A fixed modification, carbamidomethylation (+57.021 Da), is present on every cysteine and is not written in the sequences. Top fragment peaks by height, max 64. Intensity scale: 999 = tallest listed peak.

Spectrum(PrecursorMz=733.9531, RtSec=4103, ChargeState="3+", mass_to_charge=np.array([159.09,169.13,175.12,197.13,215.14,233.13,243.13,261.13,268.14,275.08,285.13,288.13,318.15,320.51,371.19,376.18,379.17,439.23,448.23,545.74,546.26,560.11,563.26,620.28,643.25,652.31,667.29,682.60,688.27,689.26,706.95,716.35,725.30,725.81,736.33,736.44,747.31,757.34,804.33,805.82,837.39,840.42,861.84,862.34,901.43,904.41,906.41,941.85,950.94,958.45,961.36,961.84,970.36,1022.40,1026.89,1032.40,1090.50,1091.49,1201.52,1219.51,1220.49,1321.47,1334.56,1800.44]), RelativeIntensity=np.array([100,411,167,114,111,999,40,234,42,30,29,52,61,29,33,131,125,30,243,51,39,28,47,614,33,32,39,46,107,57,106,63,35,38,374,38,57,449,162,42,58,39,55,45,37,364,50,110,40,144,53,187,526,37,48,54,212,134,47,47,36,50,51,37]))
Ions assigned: 159.09: immonium W, 175.12: y1, 197.13: b2-CH4SO, 233.13: a2, 261.13: b2, 275.08: internal NC, 285.13: internal FH, 318.15: b3, 379.17: y6^2, 448.23: y3, 545.74: y8^2, 563.26: y4, 620.28: y5, 643.25: b6-CH4SO, 667.29: y10^2, 747.31: y11^2, 757.34: y6, 804.33: y12^2, 861.84: y13^2, 904.41: y7, 941.85: y14^2, 961.36: y15-H2O^2, 961.84: y15-NH3^2, 970.36: y15^2, 1090.50: y8, 1201.52: y9-H2O, 1219.51: y9
Candidates, best first:
1. M[+15.9949]IGCDNCNEWFHGDCIR (prob. 99%)
Modifications: oxidation on M1
Precursor error: -0.7 ppm
Matched intensity: 65%
Backbone bonds with an ion: 14 of 16
Protein match: CXXC-type zinc finger protein 1 (CXXC1, Q9P0U4)
Organism: Homo sapiens
Measured neutral mass: 2198.837 Da

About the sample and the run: The sample material stems from Homo sapiens. Experimental condition: strain: K562; treatment: none (nuclear proteome); extract: nuclear extract, FASP digest; method: label-free, SAX fractionation; fraction: SAX pH 4. Fragmentation was carried out by HCD.